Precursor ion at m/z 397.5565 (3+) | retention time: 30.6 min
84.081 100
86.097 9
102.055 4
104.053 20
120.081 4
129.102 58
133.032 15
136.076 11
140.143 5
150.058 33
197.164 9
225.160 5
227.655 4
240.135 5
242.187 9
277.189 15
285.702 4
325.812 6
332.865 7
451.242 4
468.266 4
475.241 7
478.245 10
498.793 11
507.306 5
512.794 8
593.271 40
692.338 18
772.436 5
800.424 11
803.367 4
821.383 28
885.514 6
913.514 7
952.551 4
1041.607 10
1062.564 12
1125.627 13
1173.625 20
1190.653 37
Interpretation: KLKEVDRTAM 0.99
Error: -1.0 ppm
Intensity explained: 61%
Cleavages seen: 7 of 9
From protein: Protein transport protein Sec31A (SEC31A, O94979)
Fragment annotation:
84.081 100 imm K-17
86.097 9 imm L/I
102.055 4 imm E
104.053 20 imm M
120.081 4 ?
129.102 58 ?
133.032 15 ?
136.076 11 ?
140.143 5 ?
150.058 33 y1
197.164 9 ?
225.160 5 b2-17
227.655 4 ?
240.135 5 ?
242.187 9 b2
277.189 15 ?
285.702 4 ?
325.812 6 ?
332.865 7 ?
451.242 4 ?
468.266 4 ?
475.241 7 y8(2+)
478.245 10 y4
498.793 11 ?
507.306 5 ?
512.794 8 b9-17(2+)
593.271 40 y5
692.338 18 y6
772.436 5 ?
800.424 11 ?
803.367 4 y7-18
821.383 28 y7
885.514 6 ?
913.514 7 ?
952.551 4 b8-18
1041.607 10 b9
1062.564 12 y9
1125.627 13 ?
1173.625 20 ?
1190.653 37 precursor

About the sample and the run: The sample is from Homo sapiens. Conditions of this sample: extract: MHC class I immunoprecipitated peptides. Undigested sample; no protease applied. MS instrument: orbitrap.